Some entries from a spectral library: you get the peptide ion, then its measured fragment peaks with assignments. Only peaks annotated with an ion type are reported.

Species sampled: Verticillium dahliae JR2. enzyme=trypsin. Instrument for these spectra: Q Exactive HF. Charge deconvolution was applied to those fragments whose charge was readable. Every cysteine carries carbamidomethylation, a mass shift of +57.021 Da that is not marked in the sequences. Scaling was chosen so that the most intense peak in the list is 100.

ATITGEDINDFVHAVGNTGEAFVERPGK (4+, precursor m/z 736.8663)
<p m="215.139" h="28"/> (int TI) / <p m="268.165" h="62"/> (b3-H2O) / <p m="288.118" h="23"/> (int TGE) / <p m="301.188" h="15"/> (y3) / <p m="302.098" h="28"/> (int GED) / <p m="403.145" h="30"/> (int TGED) /
<p m="457.290" h="19"/> (y4) / <p m="586.331" h="55"/> (y5) / <p m="681.343" h="10"/> (y13 2+) / <p m="685.401" h="84"/> (y6) / <p m="783.375" h="14"/> (b8-H2O) / <p m="832.463" h="19"/> (y7) /
<p m="887.107" h="10"/> (y25 3+) / <p m="898.407" h="16"/> (b9-NH3) / <p m="903.511" h="97"/> (y8) / <p m="957.996" h="16"/> (y18 2+) / <p m="1015.505" h="13"/> (y19 2+) / <p m="1032.562" h="26"/> (y9) /
<p m="1089.570" h="51"/> (y10) / <p m="1186.603" h="19"/> (y22 2+) / <p m="1190.606" h="12"/> (y11) / <p m="1361.677" h="45"/> (y13) / <p m="1460.739" h="21"/> (y14) / <p m="1531.782" h="32"/> (y15) /
<p m="1668.837" h="62"/> (y16) / <p m="1767.895" h="22"/> (y17) / <p m="2127.025" h="14"/> (y20-NH3) / <p m="2144.054" h="100"/> (y20) / <p m="2257.104" h="34"/> (y21) / <p m="2372.159" h="12"/> (y22)
Assignment confidence: confident, 99%

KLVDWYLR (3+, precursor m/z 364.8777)
<p m="84.081" h="45"/> (imm(K-NH3)) / <p m="86.097" h="39"/> (imm(L/I)) / <p m="136.076" h="71"/> (imm(Y)) / <p m="158.092" h="8"/> (y1-NH3) / <p m="159.092" h="69"/> (imm(W)) / <p m="175.119" h="56"/> (y1) /
<p m="185.165" h="7"/> (int LV-CO) / <p m="213.160" h="4"/> (int LV) / <p m="271.177" h="9"/> (y2-NH3) / <p m="288.203" h="100"/> (y2) / <p m="323.243" h="3"/> (b3-H2O) / <p m="341.255" h="12"/> (b3) /
<p m="451.267" h="63"/> (y3) / <p m="456.280" h="13"/> (b4) / <p m="637.341" h="4"/> (y4)
Assignment confidence: confident, 99%

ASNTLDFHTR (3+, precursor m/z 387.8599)
<p m="86.097" h="100"/> (imm(L/I)) / <p m="110.072" h="18"/> (imm(H)) / <p m="120.081" h="22"/> (imm(F)) / <p m="131.082" h="34"/> (a2) / <p m="159.077" h="21"/> (b2) / <p m="175.119" h="30"/> (y1) /
<p m="276.167" h="17"/> (y2) / <p m="280.651" h="14"/> (y4 2+) / <p m="413.227" h="20"/> (y3) / <p m="436.222" h="12"/> (y7-H2O 2+) / <p m="560.293" h="35"/> (y4) / <p m="675.323" h="57"/> (y5) /
<p m="788.411" h="18"/> (y6)
Assignment confidence: confident, 99%

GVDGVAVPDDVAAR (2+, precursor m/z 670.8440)
<p m="129.102" h="23"/> (a2) / <p m="157.097" h="14"/> (b2) / <p m="175.119" h="9"/> (y1) / <p m="228.134" h="8"/> (int GVA) / <p m="244.129" h="5"/> (a3) / <p m="246.156" h="8"/> (y2) /
<p m="272.124" h="18"/> (b3) / <p m="329.145" h="19"/> (b4) / <p m="343.160" h="12"/> (int DGVA) / <p m="371.193" h="3"/> (int VDGV) / <p m="372.185" h="4"/> (y7 2+) / <p m="383.194" h="5"/> (int AVPD) /
<p m="416.261" h="17"/> (y4) / <p m="428.213" h="5"/> (b5) / <p m="471.255" h="8"/> (a6) / <p m="481.239" h="3"/> (b6-H2O) / <p m="499.250" h="12"/> (b6) / <p m="531.287" h="18"/> (y5) /
<p m="580.305" h="3"/> (b7-H2O) / <p m="726.342" h="4"/> (y7-NH3) / <p m="743.369" h="100"/> (y7) / <p m="842.438" h="27"/> (y8) / <p m="913.473" h="68"/> (y9) / <p m="1012.533" h="3"/> (y10) /
<p m="1069.555" h="3"/> (y11) / <p m="1184.587" h="5"/> (y12)
Assignment confidence: confident, 99%

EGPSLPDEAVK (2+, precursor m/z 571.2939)
<p m="84.081" h="7"/> (imm(K-NH3)) / <p m="86.097" h="14"/> (imm(L/I)) / <p m="102.056" h="4"/> (a1) / <p m="129.103" h="10"/> (y1-H2O) / <p m="130.086" h="9"/> (y1-NH3) / <p m="147.113" h="10"/> (y1) /
<p m="157.097" h="13"/> (int PS-CO) / <p m="167.082" h="11"/> (int PS-H2O) / <p m="169.061" h="4"/> (b2-H2O) / <p m="185.093" h="10"/> (int PS) / <p m="187.072" h="4"/> (b2) / <p m="213.088" h="4"/> (int PD) /
<p m="224.103" h="3"/> (int GPS-H2O) / <p m="242.114" h="4"/> (int GPS) / <p m="246.181" h="3"/> (y2) / <p m="266.114" h="6"/> (b3-H2O) / <p m="317.218" h="5"/> (y3) / <p m="342.130" h="6"/> (int PDE) /
<p m="353.146" h="20"/> (b4-H2O) / <p m="413.166" h="22"/> (int PDEA) / <p m="446.262" h="12"/> (y4) / <p m="466.229" h="3"/> (b5-H2O) / <p m="484.242" h="7"/> (b5) / <p m="512.234" h="11"/> (int PDEAV) /
<p m="658.341" h="100"/> (y6) / <p m="771.427" h="9"/> (y7) / <p m="858.457" h="13"/> (y8) / <p m="955.510" h="20"/> (y9)
Assignment confidence: fairly confident, 90%

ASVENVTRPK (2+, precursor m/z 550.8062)
<p m="84.081" h="8"/> (imm(K-NH3)) / <p m="129.103" h="14"/> (y1-H2O) / <p m="131.081" h="15"/> (a2) / <p m="147.113" h="8"/> (y1) / <p m="159.076" h="27"/> (b2) / <p m="159.113" h="18"/> (int SV-CO) /
<p m="187.108" h="13"/> (int SV) / <p m="201.123" h="18"/> (int VT) / <p m="226.155" h="8"/> (y2-H2O) / <p m="229.118" h="21"/> (int VE) / <p m="240.134" h="66"/> (b3-H2O) / <p m="244.092" h="4"/> (int EN) /
<p m="244.165" h="31"/> (y2) / <p m="258.146" h="12"/> (b3) / <p m="316.150" h="3"/> (int SVE) / <p m="343.161" h="9"/> (int VEN) / <p m="359.192" h="4"/> (a4) / <p m="387.185" h="4"/> (b4) /
<p m="400.266" h="15"/> (y3) / <p m="413.230" h="5"/> (y7-H2O 2+) / <p m="471.266" h="4"/> (int NVTR) / <p m="501.240" h="4"/> (b5) / <p m="501.314" h="73"/> (y4) / <p m="600.288" h="4"/> (b6) /
<p m="600.393" h="23"/> (y5) / <p m="697.398" h="12"/> (y6-NH3) / <p m="714.428" h="87"/> (y6) / <p m="825.453" h="10"/> (y7-H2O) / <p m="826.446" h="13"/> (y7-NH3) / <p m="843.470" h="100"/> (y7) /
<p m="857.443" h="10"/> (b8) / <p m="942.540" h="33"/> (y8) / <p m="1029.571" h="13"/> (y9) / <p m="1100.602" h="39"/> (parent)
Assignment confidence: confident, 99%